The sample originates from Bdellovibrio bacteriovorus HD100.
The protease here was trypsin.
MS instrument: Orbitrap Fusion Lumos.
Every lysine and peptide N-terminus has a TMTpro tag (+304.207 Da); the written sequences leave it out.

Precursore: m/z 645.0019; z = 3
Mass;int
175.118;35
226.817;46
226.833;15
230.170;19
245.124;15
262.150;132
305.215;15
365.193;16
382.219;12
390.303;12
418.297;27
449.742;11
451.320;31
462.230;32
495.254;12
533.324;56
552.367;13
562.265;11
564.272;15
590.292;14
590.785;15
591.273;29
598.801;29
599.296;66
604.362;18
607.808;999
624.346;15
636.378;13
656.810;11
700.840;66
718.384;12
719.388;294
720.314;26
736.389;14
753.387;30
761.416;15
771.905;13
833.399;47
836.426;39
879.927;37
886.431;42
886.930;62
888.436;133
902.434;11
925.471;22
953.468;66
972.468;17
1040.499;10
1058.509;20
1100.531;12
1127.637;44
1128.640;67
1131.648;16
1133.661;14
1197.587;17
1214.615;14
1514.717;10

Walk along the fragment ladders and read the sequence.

The precursor at m/z 645.0019 with charge 3+ has a neutral mass of 1931.984 Da.

y-ion ladder, read starting at the C-terminus, from H2O plus a proton (19.018):
y1 175.118: +156.100 = R
y2 262.150: +87.032 = S
y4 462.230: +200.080 = tentatively A + E, or C + P, order unknown
y5 591.273: +129.043 = E
y6 720.314: +129.041 = E
y7 833.399: +113.085 = L/I
y? 1214.615: +381.216 = a stretch that the mass alone does not identify
From the end of the y ladder to the whole peptide (MH+): 718.38 = a stretch that the mass alone does not identify

b series, N-terminal end first, starting from the mass of a proton (1.007):
b1 418.297: +417.290 = L/I with the terminal +304.21
b2 533.324: +115.027 = D
b3 604.362: +71.038 = A
b4 719.388: +115.026 = D

Putting the steps together: LDAD<381.216>LEE<200.080>SR. This is not a full sequence. Leu and Ile weigh the same, so both are written L.

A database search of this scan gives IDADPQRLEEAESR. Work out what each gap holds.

381.216: PQR, 381.212 by calculation
200.080: AE, 200.080 by calculation
The whole peptide comes to 1931.987 Da, against 1931.984 measured.

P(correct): 99%
Fragment annotation:
ion	m/z
y1	175.12
y2-NH3	245.12
y2	262.15
intact tag	305.22
internal PQR	382.22
a1	390.30
b1	418.30
y4	462.23
y8 2+	495.25
b2	533.32
y5	591.27
y10-H2O 2+	598.80
y10-NH3 2+	599.30
b3	604.36
y10 2+	607.81
internal PQRLE	624.35
y11-NH3 2+	656.81
y12 2+	700.84
b4	719.39
y6	720.31
b10 2+	736.39
internal PQRLEE	753.39
b11 2+	771.91
y7	833.40
b12 2+	836.43
y8-NH3	972.47
y9-NH3	1100.53
y10-NH3	1197.59
y10	1214.62